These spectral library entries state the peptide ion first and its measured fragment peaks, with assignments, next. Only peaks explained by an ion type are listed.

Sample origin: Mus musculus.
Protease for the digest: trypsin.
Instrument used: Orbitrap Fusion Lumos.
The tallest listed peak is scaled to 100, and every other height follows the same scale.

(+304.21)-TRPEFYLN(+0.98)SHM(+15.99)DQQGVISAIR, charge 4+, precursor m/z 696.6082
110.071 78 Imm-H
120.080 16 Imm-F
136.075 30 Imm-Y
158.092 15 y(1)-NH3
175.119 52 y(1)
225.098 11 internal-SH
305.214 29 cleaved tag
446.272 22 y(4)
545.337 10 b(2)-NH3
559.356 30 y(5)
658.425 15 y(6)
715.447 68 y(7)
771.433 10 b(4)-NH3
826.481 14 y(8)-NH3
843.505 39 y(8)
918.500 8 b(5)-NH3
954.538 27 y(9)-NH3
971.564 11 y(9)
1070.596 12 a(6)
1086.592 32 y(10)
1098.591 27 b(6)
1169.628 20 y(11)-CH4SO
1183.678 12 a(7)
1211.674 27 b(7)
1326.703 100 b(8)
1385.739 15 a(9)
1395.725 28 b(9)-H2O
1413.734 90 b(9)
1522.796 29 a(10)
1550.792 26 b(10)
1748.856 34 b(12)-CH4SO
1812.856 11 b(12)
1876.921 13 b(13)-CH4SO
Est. probability: 0.90
Other candidates: (+304.21)-TRPEFYLN(+0.98)SH(+15.99)MDQQGVISAIR [0.05]

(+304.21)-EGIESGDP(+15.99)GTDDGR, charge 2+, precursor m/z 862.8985
158.092 4 y(1)-NH3
171.076 2 internal-P(+15.99)G
175.118 5 y(1)
215.113 4 y(2)-NH3
232.140 44 y(2)
254.113 1 internal-P(+15.99)GT-H2O
272.123 2 internal-P(+15.99)GT
305.214 3 cleaved tag
330.140 2 y(3)-NH3
347.166 23 y(3)
387.150 6 internal-DP(+15.99)GT
389.129 1 internal-ESGD
406.261 3 a(1)
434.256 9 b(1)
445.167 1 y(4)-NH3
462.193 2 y(4)
491.277 7 b(2)
502.176 5 internal-P(+15.99)GTDD
576.366 4 a(3)
604.361 5 b(3)
620.261 1 y(6)
705.408 1 a(4)
715.298 5 y(7)-H2O
716.283 6 y(7)-NH3
733.309 100 y(7)
733.403 5 b(4)
820.434 2 b(5)
830.327 1 y(8)-H2O
831.308 1 y(8)-NH3
877.454 1 b(6)
905.356 1 y(9)
992.389 5 y(10)
992.481 16 b(7)
1121.431 1 y(11)
1291.533 5 y(13)
1493.641 1 b(12)
Est. probability: 0.90

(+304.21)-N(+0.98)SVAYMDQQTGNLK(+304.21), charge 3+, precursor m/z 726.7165
136.075 39 Imm-Y
244.093 11 internal-DQ
305.213 46 cleaved tag
420.240 51 b(1)
451.319 100 y(1)
507.271 23 b(2)
537.810 11 y(7)-H2O^2+
564.403 25 y(2)
606.341 23 b(3)
677.377 84 b(4)
735.467 23 y(4)
840.441 47 b(5)
971.480 13 b(6)
1086.504 19 b(7)
Est. probability: 0.99

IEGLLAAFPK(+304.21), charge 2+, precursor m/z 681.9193
120.080 11 Imm-F
157.133 2 internal-LA-CO
185.128 6 internal-LA
187.071 5 internal-EG
199.180 3 internal-LL-CO
215.138 7 a(2)
227.175 3 internal-LL
243.133 15 b(2)
256.165 4 internal-LAA
282.144 3 b(3)-H2O
284.195 7 internal-GLL
300.155 41 b(3)
305.214 12 cleaved tag
355.233 4 internal-GLLA
385.243 11 a(4)
395.228 4 b(4)-H2O
413.237 8 b(4)
451.319 34 y(1)
548.371 100 y(2)
695.439 19 y(3)
766.475 9 y(4)
837.513 9 y(5)
950.597 3 y(6)
Est. probability: 0.99